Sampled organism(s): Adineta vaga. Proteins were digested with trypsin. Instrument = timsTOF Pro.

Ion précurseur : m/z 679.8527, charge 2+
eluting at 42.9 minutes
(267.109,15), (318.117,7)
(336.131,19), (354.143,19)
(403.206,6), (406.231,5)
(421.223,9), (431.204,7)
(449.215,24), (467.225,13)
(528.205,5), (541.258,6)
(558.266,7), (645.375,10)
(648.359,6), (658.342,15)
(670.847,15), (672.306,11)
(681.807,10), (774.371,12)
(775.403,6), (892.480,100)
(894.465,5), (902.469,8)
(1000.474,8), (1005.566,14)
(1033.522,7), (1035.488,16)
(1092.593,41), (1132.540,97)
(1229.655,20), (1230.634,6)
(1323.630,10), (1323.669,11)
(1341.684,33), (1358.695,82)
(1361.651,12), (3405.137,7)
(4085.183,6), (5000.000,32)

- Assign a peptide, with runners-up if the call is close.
  EHSIPFLETSAK
Estimated probability: 99%

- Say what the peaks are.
  b2	267.109
b3-H2O	336.131
b3	354.143
y4	406.231
b4-H2O	449.215
b4	467.225
y6	648.359
parent-H2O²⁺	670.847
y8	892.480
y9	1005.566
y10	1092.593
y11	1229.655
parent	1358.695

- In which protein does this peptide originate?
  Ras-related protein Rab-13 (IZO911_LOCUS17767, A0A813YG81, Adineta steineri), residues 204 to 215; the same sequence is also encoded elsewhere (other genes: 4).